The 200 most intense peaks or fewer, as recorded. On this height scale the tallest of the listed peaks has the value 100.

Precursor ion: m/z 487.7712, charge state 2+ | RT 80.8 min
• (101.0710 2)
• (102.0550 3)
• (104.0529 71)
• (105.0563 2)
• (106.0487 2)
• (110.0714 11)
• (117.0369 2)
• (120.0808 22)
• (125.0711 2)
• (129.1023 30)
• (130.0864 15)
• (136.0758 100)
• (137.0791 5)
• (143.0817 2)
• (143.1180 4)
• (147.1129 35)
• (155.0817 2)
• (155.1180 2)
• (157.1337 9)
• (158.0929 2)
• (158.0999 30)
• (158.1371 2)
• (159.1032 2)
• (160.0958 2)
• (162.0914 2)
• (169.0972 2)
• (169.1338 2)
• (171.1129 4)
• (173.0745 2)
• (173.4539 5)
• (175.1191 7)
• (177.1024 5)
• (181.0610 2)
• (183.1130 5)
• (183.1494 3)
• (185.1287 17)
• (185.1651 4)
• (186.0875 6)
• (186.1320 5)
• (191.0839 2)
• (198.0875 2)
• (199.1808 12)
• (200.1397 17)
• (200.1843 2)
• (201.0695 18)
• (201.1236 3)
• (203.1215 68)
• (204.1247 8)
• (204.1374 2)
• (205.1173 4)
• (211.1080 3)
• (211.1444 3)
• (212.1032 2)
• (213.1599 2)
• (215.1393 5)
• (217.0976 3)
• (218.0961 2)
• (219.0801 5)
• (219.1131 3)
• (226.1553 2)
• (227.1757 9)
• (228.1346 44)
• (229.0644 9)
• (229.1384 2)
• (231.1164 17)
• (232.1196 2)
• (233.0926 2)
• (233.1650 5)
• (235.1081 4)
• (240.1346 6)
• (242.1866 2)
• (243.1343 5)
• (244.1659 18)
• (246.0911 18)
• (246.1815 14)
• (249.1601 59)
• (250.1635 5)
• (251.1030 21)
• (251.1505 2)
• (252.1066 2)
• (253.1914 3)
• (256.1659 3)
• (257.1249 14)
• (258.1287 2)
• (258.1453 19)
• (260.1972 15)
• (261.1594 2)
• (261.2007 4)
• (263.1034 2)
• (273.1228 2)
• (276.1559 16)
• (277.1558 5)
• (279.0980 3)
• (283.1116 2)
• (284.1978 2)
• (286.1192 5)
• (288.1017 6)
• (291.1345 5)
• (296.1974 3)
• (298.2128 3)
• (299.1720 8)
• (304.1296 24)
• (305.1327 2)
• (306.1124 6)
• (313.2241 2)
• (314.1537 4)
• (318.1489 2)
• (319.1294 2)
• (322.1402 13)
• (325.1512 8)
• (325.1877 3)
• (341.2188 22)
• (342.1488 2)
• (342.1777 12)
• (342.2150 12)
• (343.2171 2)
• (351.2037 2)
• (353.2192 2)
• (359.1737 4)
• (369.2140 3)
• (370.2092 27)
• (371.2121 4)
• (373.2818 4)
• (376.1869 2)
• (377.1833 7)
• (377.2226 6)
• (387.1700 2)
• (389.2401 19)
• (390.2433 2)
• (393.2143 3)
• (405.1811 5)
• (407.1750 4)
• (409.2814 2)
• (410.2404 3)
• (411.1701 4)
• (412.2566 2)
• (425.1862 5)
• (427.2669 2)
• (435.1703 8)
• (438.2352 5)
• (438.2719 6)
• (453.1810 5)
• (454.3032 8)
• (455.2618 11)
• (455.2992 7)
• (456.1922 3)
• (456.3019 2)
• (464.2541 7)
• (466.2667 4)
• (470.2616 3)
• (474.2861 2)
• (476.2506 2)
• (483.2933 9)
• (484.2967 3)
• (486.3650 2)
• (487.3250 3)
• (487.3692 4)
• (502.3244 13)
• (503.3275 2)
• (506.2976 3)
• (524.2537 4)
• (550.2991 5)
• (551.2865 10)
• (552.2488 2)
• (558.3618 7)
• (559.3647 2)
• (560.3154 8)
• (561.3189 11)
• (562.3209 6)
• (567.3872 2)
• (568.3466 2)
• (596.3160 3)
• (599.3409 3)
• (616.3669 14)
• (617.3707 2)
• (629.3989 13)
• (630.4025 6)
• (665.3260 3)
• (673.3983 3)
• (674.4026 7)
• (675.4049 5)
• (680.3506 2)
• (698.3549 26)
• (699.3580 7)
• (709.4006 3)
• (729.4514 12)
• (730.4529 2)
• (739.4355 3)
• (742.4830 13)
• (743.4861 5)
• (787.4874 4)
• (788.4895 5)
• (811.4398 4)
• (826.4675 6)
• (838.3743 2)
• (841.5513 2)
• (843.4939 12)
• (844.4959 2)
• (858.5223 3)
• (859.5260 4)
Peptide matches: {"MNLNLLEK": "99%"}
Chemical formula: C42H75N11O13S
Calculated monoisotopic mass: 973.5267 Da
Error: +1.2 ppm
Share of listed intensity explained: 24%
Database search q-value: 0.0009
Source protein: DNA 3'-5' helicase (pcrA, D5RAK1)
Species: Fusobacterium nucleatum
Observed mass: 973.528 Da
Assignments:
- y1, 147.1129
- y2, 276.1559
- y3, 389.2401
- y4, 502.3244
- y5, 616.3669
- y6, 729.4514
- y7, 843.4939
- b2, 246.0911
- b3, 359.1737
- y1-H2O, 129.1023
- y1-NH3, 130.0864
- y2-H2O, 258.1453
- y5-NH3, 599.3409
- y7-NH3, 826.4675
- b2-NH3, 229.0644
- b3-NH3, 342.1488
- b4-NH3, 456.1922
- a2, 218.0961
- internal LNL, 341.2188
- internal NLN, 342.1777
- internal LNLL, 454.3032
- internal NLNL, 455.2618
- internal NLLE, 470.2616
- imm(E), 102.0550
- imm(M), 104.0529
- imm(M) isotope, 105.0563
- y3 isotope, 390.2433
- y4 isotope, 503.3275
- y5 isotope, 617.3707
- y6 isotope, 730.4529
- y7 isotope, 844.4959

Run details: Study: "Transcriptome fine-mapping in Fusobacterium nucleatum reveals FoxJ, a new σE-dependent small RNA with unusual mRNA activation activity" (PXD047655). Species sampled: Fusobacterium nucleatum subsp. nucleatum ATCC 23726. Sample details: strain: ATCC 23726; material: cells; genome: NZ_CP028109.1. The sample was digested using trypsin. MS instrument: Orbitrap Fusion | fragmentation: HCD.